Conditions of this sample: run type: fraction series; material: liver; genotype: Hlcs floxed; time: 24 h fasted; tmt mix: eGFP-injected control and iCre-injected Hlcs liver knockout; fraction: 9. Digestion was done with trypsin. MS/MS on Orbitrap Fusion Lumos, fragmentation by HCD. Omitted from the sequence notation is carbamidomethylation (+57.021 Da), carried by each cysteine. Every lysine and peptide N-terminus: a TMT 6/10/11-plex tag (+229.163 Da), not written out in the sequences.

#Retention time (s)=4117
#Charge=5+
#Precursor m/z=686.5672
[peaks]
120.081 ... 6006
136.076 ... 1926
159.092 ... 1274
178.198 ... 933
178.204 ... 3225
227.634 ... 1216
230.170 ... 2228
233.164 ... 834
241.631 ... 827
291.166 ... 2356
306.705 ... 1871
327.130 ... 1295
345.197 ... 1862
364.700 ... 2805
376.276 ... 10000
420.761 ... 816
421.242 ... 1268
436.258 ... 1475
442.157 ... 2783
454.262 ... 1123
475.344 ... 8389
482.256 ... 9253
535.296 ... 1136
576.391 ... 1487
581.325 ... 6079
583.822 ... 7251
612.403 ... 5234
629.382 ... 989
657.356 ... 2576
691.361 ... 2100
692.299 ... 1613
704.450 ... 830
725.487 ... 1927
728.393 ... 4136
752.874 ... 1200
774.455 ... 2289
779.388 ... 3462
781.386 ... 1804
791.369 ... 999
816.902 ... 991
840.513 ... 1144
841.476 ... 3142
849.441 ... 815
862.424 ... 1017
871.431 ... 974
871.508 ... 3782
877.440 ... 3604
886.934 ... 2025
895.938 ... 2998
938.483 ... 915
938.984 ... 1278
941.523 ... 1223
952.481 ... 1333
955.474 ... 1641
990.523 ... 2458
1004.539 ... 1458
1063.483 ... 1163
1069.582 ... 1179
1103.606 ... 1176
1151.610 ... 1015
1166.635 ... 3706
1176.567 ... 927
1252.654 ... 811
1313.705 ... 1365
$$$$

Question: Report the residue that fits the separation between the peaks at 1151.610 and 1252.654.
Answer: The distance between the peaks is 101.044, which fits the residue mass of threonine (T), 101.048.

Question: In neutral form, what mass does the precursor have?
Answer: It is 3427.800 Da, since (m/z − 1.00728) × 5 gives that value.

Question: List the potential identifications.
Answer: DHVFIYFTDHGATGILVFPNDDLHVK
Match confidence: very strong, 99%

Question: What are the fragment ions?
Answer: [(120.081, "imm. F"), (136.076, "imm. Y"), (230.170, "cleaved tag"), (241.631, "b2++"), (291.166, "b3++"), (306.705, "y3++"), (327.130, "internal-PND"), (345.197, "b1+"), (364.700, "b4++"), (376.276, "y1+"), (420.761, "y5++"), (421.242, "b5++"), (442.157, "internal-PNDD"), (454.262, "a2+"), (475.344, "y2+"), (482.256, "b2+"), (535.296, "y7++"), (581.325, "b3+"), (583.822, "y8++"), (612.403, "y3+"), (657.356, "y9++"), (692.299, "internal-PNDDLH"), (725.487, "y4+"), (728.393, "b4+"), (752.874, "b10++"), (781.386, "b11++"), (816.902, "b12++"), (840.513, "y5+"), (841.476, "b5+"), (886.934, "b14-H2O++"), (895.938, "b14++"), (952.481, "b15++"), (1004.539, "b6+"), (1069.582, "y7+"), (1151.610, "b7+"), (1166.635, "y8+"), (1252.654, "b8+"), (1313.705, "y9+")]

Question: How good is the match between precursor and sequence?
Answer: Theoretical m/z 686.5667; mass error +0.7 ppm.

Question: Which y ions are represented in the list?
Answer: y1, y2, y3, y4, y5, y7, y8 and y9.

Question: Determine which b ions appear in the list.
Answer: b1, b2, b3, b4, b5, b6, b7, b8, b10, b11, b12, b14 and b15.

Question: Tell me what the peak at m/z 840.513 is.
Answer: The peak at m/z 840.513 comes from y5+, that is, the last 5 residues (DLHVK), charge 1+.